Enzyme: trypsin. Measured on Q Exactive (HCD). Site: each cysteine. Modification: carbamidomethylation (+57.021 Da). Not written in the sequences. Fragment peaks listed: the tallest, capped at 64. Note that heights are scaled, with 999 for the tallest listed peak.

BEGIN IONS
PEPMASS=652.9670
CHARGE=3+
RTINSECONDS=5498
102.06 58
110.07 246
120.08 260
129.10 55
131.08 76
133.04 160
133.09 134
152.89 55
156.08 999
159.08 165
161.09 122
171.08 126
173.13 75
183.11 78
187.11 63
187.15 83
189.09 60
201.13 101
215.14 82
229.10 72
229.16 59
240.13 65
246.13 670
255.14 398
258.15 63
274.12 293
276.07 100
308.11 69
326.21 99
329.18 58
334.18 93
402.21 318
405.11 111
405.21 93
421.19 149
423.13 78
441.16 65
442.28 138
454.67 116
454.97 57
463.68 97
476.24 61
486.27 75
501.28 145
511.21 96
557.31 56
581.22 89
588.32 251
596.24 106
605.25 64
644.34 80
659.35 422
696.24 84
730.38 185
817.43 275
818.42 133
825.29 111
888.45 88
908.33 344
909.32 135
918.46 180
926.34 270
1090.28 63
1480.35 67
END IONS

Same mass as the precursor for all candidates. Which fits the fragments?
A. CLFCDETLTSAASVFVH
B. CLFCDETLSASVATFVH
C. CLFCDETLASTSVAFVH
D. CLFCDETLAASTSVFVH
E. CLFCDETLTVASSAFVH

Chosen: A (CLFCDETLTSAASVFVH).

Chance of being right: 99%
Peaks accounted for:
m/z 102.06: imm. E
m/z 110.07: imm. H
m/z 120.08: imm. F
m/z 131.08: internal-SA-CO
m/z 133.04: a1+
m/z 156.08: y1+
m/z 159.08: internal-SA
m/z 161.09: internal-TS-CO
m/z 171.08: internal-TS-H2O
m/z 187.11: internal-SV
m/z 187.15: internal-TL-CO
m/z 189.09: internal-TS
m/z 215.14: internal-TL
m/z 240.13: internal-ASV-H2O
m/z 246.13: a2+
m/z 255.14: y2+
m/z 258.15: internal-ASV
m/z 274.12: b2+
m/z 329.18: internal-AASV
m/z 334.18: internal-SVF
m/z 402.21: y3+
m/z 405.11: internal-CDE
m/z 405.21: internal-ASVF
m/z 421.19: b3+
m/z 423.13: internal-FCD
m/z 501.28: y4+
m/z 581.22: b4+
m/z 588.32: y5+
m/z 659.35: y6+
m/z 696.24: b5+
m/z 730.38: y7+
m/z 817.43: y8+
m/z 825.29: b6+
m/z 908.33: b7-H2O+
m/z 918.46: y9+
m/z 926.34: b7+